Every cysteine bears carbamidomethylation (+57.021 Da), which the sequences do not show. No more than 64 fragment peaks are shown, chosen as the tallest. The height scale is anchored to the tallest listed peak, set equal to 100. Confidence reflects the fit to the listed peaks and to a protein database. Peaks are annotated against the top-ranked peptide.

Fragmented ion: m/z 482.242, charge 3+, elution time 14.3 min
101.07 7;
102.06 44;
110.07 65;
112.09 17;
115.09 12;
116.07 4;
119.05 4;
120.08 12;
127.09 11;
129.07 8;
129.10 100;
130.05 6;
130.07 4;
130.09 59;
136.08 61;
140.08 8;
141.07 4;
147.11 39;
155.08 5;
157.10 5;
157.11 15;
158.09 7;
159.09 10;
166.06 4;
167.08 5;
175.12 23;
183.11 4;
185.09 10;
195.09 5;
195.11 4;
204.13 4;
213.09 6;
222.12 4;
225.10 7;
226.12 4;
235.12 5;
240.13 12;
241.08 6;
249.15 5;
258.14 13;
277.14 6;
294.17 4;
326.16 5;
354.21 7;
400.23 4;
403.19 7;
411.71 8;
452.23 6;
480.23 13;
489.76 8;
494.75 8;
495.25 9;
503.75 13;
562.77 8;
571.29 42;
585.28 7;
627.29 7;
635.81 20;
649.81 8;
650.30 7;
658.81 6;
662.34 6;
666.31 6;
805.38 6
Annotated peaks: 102.06: immonium E, 110.07: immonium H, 112.09: immonium R-NH3, 129.10: y1-H2O, 130.09: y1-NH3, 136.08: immonium Y, 147.11: y1, 157.10: int(PS-CO), 159.09: immonium W, 167.08: int(PS-H2O), 185.09: int(PS), 195.09: int(HG), 258.14: y2-H2O, 277.14: b2-NH3, 294.17: b2, 403.19: b6-NH3++, 411.71: b6++, 480.23: b4, 494.75: b8-H2O++, 495.25: b8-H2O++ M+1, 503.75: b8++, 585.28: b9++, 635.81: y10-H2O++, 649.81: b10++, 666.31: b5, 805.38: b6-NH3
Candidates:
1. RHGEWRPSYEK [confident, 99%]
Calculated monoisotopic mass: 1443.7007 Da
Explained intensity: 65%
Backbone bonds with an ion: 7 of 10
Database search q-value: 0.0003
Order taken from the database: R1-H2, G3-E4, P7-S8

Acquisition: Protease used: trypsin. Precursor fragmentation: HCD.